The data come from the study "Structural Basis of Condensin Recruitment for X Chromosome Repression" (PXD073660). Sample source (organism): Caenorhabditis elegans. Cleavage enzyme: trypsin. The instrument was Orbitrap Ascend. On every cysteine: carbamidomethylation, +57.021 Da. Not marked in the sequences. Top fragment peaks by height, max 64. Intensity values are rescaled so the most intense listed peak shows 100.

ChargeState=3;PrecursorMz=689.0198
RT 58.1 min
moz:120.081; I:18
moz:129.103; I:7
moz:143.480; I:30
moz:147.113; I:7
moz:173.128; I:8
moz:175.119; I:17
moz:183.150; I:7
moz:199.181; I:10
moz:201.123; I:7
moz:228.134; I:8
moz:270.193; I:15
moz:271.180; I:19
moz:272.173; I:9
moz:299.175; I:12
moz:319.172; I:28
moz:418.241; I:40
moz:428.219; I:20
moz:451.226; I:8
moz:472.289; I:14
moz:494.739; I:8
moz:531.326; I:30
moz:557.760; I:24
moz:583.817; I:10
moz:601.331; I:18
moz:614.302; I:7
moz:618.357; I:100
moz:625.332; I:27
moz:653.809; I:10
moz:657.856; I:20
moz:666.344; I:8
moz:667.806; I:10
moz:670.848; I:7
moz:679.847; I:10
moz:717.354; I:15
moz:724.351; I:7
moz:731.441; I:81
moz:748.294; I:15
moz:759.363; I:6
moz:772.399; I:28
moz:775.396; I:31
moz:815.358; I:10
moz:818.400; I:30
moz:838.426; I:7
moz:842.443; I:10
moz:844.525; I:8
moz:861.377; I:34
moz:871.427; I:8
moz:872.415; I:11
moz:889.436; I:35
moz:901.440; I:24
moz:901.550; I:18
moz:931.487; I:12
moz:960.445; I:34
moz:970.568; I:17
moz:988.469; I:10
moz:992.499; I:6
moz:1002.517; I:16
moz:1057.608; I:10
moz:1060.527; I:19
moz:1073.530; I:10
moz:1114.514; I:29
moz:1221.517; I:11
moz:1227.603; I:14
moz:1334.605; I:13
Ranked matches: unidentified